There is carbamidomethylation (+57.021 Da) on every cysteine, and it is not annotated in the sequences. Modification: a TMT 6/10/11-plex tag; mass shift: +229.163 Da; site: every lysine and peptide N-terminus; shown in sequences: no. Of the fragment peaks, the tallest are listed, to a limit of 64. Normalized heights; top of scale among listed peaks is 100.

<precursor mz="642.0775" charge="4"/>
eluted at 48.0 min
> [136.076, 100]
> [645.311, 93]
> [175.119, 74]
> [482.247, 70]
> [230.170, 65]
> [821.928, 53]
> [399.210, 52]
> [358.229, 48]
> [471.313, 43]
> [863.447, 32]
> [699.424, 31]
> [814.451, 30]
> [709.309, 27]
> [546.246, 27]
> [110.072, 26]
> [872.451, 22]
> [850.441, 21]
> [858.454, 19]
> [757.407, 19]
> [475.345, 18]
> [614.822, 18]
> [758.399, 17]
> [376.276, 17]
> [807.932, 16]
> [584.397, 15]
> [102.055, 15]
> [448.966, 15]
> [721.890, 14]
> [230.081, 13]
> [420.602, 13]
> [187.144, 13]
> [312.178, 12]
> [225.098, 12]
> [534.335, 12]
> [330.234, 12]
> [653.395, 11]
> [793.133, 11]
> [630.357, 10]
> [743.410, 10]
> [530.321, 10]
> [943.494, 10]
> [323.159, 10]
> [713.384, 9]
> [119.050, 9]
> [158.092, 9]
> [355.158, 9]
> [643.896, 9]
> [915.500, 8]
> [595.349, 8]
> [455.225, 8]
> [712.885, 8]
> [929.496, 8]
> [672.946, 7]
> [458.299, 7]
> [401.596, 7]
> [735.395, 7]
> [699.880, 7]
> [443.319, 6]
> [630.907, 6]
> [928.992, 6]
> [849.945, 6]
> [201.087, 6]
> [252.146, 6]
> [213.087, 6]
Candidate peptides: {"QLLDDEERITAETLYM[Oxidation]SHR": "near certain"}
Modified residues: oxidation on M16; Precursor mass error: +2.5 ppm; Share of listed intensity explained: 77%; Protein: Extended synaptotagmin-1 (Esyt1, Q3U7R1); Residues: 97-115; Taxon: Mus musculus; Measured neutral mass: 2564.281 Da; Order taken from the database: E7-R8, I9-T10
Peak labels:
m/z 102.06: imm. E
m/z 110.07: imm. H
m/z 136.08: imm. Y
m/z 158.09: y1-NH3
m/z 175.12: y1
m/z 201.09: int. AE
m/z 225.10: int. SH
m/z 230.17: whole tag
m/z 312.18: y2
m/z 323.16: y5-CH4SO 2+
m/z 330.23: a1
m/z 355.16: y5 2+
m/z 358.23: b1
m/z 399.21: y3
m/z 443.32: a2
m/z 471.31: b2
m/z 482.25: y4-CH4SO
m/z 546.25: y4
m/z 584.40: b3
m/z 614.82: b8 2+
m/z 645.31: y5-CH4SO
m/z 699.42: b4
m/z 709.31: y5
m/z 712.89: b10-H2O 2+
m/z 713.38: b10-H2O 2+ 13C
m/z 721.89: b10 2+
m/z 757.41: b11 2+
m/z 758.40: y6-CH4SO
m/z 814.45: b5
m/z 821.93: b12 2+
m/z 863.45: b13-H2O 2+
m/z 872.45: b13 2+
m/z 915.50: a6
m/z 928.99: b14 2+
m/z 929.50: b14 2+ 13C
m/z 943.49: b6

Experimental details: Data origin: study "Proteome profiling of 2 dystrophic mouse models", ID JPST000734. Material from Mus musculus was analysed. Experimental condition: strain: C57BL/6 background; material: tibialis anterior muscle; health: mixed: healthy and Duchenne muscular dystrophy models; time: 16 weeks of age; multiplexed genotypes: wild type, mdx, mdx52 (3 mice each); fraction: IEF fraction 55. The peptides result from digestion with trypsin. MS2 spectra: HCD, acquired on Q Exactive.